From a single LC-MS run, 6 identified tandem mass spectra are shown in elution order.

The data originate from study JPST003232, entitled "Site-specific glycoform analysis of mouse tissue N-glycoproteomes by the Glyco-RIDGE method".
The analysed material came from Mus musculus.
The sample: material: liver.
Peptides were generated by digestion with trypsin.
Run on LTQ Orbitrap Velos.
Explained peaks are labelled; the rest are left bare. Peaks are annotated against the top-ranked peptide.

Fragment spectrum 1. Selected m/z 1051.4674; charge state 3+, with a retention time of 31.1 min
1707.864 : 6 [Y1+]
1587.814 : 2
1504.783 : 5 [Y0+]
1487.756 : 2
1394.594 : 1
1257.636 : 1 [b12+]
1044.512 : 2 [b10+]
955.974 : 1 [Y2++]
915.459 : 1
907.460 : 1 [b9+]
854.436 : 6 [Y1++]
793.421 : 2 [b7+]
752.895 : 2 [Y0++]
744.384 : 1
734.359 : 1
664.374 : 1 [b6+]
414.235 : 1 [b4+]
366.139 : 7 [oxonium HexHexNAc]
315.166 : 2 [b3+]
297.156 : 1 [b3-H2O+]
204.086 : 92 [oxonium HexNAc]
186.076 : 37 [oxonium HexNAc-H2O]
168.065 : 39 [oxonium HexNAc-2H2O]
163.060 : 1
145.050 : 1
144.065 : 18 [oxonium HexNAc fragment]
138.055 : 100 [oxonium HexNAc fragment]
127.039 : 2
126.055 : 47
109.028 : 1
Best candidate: VSQVLHEGGHNVTK with an N-glycan of about 1648 Da, composition not settled, probability 90%
Observed mass: 3151.380 Da

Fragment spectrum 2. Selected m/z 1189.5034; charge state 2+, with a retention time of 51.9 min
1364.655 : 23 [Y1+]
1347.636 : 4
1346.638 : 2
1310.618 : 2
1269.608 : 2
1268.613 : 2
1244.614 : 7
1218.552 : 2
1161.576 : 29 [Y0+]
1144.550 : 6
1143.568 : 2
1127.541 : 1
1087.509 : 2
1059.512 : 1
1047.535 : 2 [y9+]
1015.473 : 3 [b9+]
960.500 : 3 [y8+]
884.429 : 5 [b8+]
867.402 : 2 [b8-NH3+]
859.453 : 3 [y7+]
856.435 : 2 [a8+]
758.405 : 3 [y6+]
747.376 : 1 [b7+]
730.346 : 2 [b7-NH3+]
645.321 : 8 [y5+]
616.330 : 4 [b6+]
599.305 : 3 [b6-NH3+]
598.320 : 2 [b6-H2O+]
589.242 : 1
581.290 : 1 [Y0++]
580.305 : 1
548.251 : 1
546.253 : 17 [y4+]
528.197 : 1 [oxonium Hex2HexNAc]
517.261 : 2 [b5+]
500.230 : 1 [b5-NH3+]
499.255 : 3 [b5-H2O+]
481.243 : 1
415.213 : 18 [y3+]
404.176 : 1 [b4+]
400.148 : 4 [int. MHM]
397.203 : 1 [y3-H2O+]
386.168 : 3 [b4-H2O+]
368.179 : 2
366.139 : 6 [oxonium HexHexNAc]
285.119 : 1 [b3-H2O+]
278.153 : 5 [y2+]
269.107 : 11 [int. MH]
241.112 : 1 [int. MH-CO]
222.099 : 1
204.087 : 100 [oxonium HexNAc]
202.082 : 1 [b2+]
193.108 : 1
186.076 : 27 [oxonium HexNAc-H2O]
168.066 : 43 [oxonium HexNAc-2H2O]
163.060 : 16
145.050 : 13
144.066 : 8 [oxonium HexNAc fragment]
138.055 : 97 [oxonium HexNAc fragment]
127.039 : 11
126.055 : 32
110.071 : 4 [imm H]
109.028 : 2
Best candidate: N(HexNAc2Hex5)STTLVMHMK, probability 90%
PTMs: an N-glycan of composition HexNAc2Hex5 on N1 | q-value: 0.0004 | Observed mass: 2376.992 Da

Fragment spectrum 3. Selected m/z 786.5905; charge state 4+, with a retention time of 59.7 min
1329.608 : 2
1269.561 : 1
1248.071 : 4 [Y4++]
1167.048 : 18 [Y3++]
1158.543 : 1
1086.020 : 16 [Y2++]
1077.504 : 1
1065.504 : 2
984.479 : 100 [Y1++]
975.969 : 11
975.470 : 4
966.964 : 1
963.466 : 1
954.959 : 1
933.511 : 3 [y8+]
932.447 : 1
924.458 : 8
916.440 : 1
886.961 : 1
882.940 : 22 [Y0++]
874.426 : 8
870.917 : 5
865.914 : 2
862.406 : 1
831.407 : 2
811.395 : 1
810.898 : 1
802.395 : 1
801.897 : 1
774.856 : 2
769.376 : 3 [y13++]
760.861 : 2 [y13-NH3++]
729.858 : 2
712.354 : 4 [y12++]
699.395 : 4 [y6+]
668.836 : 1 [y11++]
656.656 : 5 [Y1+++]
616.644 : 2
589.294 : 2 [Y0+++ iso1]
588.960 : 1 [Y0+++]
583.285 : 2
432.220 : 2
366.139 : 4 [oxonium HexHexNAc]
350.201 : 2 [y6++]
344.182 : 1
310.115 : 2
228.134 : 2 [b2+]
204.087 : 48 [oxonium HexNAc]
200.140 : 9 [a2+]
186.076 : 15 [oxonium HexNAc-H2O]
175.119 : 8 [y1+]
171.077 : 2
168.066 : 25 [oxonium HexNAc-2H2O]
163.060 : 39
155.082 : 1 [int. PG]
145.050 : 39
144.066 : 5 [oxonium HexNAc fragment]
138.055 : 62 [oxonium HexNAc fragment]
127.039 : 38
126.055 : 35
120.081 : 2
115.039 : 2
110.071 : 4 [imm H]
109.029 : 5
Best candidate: NIN(HexNAc2Hex6)SSC(cam)RPHPGAWLR, probability 90%
PTMs: an N-glycan of composition HexNAc2Hex6 on N3 and carbamidomethylation on C6 | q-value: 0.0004 | Observed mass: 3142.333 Da

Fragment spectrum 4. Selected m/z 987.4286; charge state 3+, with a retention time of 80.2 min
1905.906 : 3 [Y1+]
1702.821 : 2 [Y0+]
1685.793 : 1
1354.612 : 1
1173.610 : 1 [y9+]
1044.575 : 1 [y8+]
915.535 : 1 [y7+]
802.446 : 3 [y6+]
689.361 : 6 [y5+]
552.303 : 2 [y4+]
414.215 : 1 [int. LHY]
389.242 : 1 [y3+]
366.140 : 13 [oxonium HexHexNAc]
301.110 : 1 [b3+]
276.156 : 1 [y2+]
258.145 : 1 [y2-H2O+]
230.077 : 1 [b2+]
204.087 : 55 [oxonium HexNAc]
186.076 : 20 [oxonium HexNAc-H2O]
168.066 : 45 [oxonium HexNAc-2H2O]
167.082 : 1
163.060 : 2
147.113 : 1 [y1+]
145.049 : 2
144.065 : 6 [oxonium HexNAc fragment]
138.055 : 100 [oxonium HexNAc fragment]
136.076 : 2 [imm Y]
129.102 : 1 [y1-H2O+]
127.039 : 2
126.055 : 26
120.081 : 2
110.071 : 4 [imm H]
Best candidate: DN(HexNAc3Hex4)ATQEEILHYLEK, probability 90%
PTMs: an N-glycan of composition HexNAc3Hex4 on N2 | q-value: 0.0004 | Observed mass: 2959.264 Da

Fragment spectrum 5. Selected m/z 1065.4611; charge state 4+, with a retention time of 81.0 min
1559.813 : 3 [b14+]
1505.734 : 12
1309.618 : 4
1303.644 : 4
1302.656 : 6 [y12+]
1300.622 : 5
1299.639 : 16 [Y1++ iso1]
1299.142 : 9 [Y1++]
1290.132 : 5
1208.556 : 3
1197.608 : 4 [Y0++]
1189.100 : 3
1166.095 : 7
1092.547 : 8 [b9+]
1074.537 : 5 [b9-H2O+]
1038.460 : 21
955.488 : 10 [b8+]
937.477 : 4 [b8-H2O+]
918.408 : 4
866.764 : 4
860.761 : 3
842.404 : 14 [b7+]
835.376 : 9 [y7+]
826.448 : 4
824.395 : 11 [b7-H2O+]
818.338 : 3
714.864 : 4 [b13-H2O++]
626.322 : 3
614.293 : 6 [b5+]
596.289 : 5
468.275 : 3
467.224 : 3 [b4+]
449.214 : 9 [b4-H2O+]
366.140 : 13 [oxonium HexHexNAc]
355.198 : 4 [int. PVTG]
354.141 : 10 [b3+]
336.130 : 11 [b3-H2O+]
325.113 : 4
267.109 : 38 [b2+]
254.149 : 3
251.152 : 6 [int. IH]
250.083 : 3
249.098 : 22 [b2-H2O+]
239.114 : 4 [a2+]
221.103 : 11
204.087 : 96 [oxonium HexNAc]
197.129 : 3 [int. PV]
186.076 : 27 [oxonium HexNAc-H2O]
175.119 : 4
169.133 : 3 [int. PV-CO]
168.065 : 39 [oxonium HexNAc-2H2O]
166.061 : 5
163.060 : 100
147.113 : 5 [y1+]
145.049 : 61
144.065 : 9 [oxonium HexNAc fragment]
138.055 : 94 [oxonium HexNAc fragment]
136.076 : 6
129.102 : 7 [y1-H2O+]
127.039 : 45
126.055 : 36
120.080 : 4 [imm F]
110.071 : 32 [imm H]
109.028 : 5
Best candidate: EHSLFLDIHPVTGIPMN(HexNAc2Hex9)C(cam)SVK, probability 90%
PTMs: an N-glycan of composition HexNAc2Hex9 on N17 and carbamidomethylation on C18 | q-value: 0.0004 | Observed mass: 4257.815 Da

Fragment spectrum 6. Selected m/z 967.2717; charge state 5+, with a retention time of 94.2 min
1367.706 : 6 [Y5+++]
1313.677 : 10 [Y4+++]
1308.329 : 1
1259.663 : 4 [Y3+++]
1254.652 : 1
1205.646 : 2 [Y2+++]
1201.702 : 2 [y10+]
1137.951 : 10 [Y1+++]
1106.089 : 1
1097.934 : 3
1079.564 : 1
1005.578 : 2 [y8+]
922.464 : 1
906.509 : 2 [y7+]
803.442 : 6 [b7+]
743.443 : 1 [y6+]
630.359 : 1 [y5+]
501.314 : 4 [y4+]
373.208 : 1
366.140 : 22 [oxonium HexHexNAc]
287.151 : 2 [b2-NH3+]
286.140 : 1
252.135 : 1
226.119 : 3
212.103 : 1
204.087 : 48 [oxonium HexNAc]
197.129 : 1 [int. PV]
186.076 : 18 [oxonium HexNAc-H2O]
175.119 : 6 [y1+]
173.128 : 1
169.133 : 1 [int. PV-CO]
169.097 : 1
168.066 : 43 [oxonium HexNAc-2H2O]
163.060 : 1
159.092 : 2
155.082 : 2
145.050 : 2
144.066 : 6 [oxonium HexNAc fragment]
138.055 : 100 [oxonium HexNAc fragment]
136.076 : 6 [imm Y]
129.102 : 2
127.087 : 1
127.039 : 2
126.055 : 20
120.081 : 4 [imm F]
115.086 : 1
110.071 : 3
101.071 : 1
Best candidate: FRVVSVDISFRPLN(HexNAc4Hex5)ETFPVVYIETPKR with an M+1 precursor, probability 90%
PTMs: an N-glycan of composition HexNAc4Hex5 on N14 | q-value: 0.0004 | Observed mass: 4831.322 Da (M+1 peak)